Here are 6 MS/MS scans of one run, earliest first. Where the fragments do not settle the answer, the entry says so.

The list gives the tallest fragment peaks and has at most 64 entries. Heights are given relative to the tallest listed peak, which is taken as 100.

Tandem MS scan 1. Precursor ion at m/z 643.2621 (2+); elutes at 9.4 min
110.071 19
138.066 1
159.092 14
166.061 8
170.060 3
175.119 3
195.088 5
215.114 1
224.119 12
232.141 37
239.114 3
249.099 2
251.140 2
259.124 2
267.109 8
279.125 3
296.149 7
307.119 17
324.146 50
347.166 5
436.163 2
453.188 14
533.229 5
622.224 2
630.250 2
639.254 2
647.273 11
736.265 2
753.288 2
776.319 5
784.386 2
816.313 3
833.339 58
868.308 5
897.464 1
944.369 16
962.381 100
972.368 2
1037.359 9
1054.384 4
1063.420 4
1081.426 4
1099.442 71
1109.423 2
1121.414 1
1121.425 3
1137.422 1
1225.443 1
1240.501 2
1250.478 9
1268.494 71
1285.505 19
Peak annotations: {"962.38": "y9", "1099.44": "y10", "833.34": "y8", "324.15": "b2", "232.14": "y2", "110.07": "imm H", "944.37": "y9-H2O", "453.19": "b3", "159.09": "imm W", "647.27": "y6", "1037.36": "b9-NH3", "267.11": "int HE", "296.15": "a2", "533.23": "y5", "347.17": "y3", "776.32": "y7", "1081.43": "y10-H2O", "1054.38": "b9", "239.11": "int HE-CO", "175.12": "y1", "816.31": "y8-NH3", "639.25": "b5", "249.10": "int HE-H2O", "630.25": "y6-NH3", "753.29": "b6", "736.27": "b6-NH3", "215.11": "y2-NH3"}
Interpretation: WHEGENGEDGR
Estimated probability: 99%
Precursor error: -1.8 ppm; Matched intensity: 72%; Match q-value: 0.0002; Observed mass: 1284.510 Da; Cleavage: one end was not made by the enzyme

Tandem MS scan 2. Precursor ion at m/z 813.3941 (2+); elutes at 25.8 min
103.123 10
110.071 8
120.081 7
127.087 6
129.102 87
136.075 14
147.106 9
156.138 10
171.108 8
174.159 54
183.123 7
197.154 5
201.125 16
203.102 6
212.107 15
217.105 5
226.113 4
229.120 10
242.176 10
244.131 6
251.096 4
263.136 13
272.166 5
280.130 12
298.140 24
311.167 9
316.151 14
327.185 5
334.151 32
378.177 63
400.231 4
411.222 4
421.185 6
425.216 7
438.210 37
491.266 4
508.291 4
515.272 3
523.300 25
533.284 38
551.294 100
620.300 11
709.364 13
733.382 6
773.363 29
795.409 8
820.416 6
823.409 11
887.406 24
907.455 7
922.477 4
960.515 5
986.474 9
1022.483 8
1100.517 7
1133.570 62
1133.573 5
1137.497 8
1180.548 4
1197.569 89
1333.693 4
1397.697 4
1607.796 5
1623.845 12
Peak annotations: {"1197.57": "y10", "773.36": "y6", "298.14": "b3-H2O", "887.41": "y7", "201.13": "a2", "316.15": "b3", "709.36": "y6-CH4SO", "823.41": "y7-CH4SO", "229.12": "b2", "986.47": "y8", "1100.52": "y9", "425.22": "int PNVN", "1133.57": "y10-CH4SO", "1180.55": "y10-NH3", "1333.69": "y12-CH4SO", "1397.70": "y12", "411.22": "b4-H2O", "922.48": "y8-CH4SO", "400.23": "y3"}
Interpretation: EVSLPNVNPM[+15.9949]EQPR
Estimated probability: 75%
Alternative assignments: EVSLPNVNP[+15.9949]MEQPR, probability 10%
Observed mass: 1624.774 Da

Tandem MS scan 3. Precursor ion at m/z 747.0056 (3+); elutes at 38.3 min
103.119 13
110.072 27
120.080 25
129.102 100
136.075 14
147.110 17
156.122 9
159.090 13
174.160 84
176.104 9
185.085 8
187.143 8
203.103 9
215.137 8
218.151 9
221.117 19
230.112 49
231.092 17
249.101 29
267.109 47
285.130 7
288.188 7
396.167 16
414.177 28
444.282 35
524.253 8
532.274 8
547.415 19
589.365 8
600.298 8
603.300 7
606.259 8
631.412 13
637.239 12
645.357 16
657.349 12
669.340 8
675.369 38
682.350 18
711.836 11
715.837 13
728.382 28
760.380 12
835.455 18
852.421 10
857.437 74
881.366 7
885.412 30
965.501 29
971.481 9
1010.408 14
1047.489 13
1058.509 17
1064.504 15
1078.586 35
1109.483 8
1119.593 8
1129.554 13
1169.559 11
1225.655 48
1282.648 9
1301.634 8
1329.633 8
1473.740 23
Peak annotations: {"857.44": "y7", "1058.51": "y9", "645.36": "y5", "1010.41": "b9", "136.08": "imm Y", "1129.55": "y10", "760.38": "y6", "971.48": "y8", "1109.48": "b10", "187.14": "a2", "215.14": "b2", "532.27": "y4", "881.37": "b8"}
Interpretation: LTADDYSDEVASNPDIDELR with an M+1 precursor
Estimated probability: 99%
Matched intensity: 17%; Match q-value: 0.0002; Observed mass: 2237.995 Da (M+1 peak)

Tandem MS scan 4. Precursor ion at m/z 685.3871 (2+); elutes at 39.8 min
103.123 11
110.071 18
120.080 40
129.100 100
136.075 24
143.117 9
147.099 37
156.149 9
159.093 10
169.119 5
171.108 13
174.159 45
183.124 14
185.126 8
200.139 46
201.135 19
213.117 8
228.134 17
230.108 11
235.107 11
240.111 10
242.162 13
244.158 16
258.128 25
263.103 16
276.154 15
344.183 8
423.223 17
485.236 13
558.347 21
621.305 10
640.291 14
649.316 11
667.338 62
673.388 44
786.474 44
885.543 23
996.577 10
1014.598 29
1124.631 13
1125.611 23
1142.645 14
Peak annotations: {"200.14": "a2", "673.39": "y6", "786.47": "y7", "1014.60": "y9", "1125.61": "y10-NH3", "885.54": "y8", "228.13": "b2", "1142.65": "y10", "1124.63": "y10-H2O", "485.24": "b4", "996.58": "y9-H2O"}
Interpretation: NLQEVLN[+0.9840]GQIIK
Estimated probability: 80%
Observed mass: 1368.760 Da

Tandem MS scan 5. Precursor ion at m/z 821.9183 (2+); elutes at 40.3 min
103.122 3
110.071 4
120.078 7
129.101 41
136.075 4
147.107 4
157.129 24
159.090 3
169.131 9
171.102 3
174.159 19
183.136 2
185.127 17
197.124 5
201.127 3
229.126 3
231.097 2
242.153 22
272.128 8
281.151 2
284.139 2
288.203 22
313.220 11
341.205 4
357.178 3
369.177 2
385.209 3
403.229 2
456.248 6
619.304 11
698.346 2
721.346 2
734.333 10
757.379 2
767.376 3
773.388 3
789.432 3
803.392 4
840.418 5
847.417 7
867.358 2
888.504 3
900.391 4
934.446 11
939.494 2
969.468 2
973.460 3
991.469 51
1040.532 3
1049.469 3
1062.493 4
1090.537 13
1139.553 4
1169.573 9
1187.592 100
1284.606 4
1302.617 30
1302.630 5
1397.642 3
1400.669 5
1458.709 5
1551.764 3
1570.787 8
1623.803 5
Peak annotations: none made
Interpretation: no peptide assigned
Observed mass: 1641.822 Da

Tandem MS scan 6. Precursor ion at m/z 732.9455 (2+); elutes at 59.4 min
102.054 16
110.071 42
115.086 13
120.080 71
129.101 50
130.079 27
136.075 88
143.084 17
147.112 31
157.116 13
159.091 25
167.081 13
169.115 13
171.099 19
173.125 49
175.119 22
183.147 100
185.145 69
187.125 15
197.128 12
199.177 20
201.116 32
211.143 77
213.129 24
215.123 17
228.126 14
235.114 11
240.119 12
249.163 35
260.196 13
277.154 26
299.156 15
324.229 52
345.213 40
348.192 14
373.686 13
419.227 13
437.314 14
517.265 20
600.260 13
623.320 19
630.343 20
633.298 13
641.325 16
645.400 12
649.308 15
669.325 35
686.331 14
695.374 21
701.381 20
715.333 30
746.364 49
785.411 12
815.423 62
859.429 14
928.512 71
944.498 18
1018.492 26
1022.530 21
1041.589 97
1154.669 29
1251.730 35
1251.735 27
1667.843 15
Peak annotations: {"1041.59": "y10", "928.51": "y9", "815.42": "y8", "324.23": "int PIL", "129.10": "y1-H2O", "345.21": "y3", "1251.73": "y12", "147.11": "y1", "1154.67": "y11", "701.38": "y7", "630.34": "y6", "517.27": "y5", "437.31": "int PILI"}
Interpretation: LVPILINAIGDPTK with an M+1 precursor
Estimated probability: 99%
Matched intensity: 29%; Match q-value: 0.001; Observed mass: 1463.876 Da (M+1 peak)

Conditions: The peptides result from digestion with trypsin.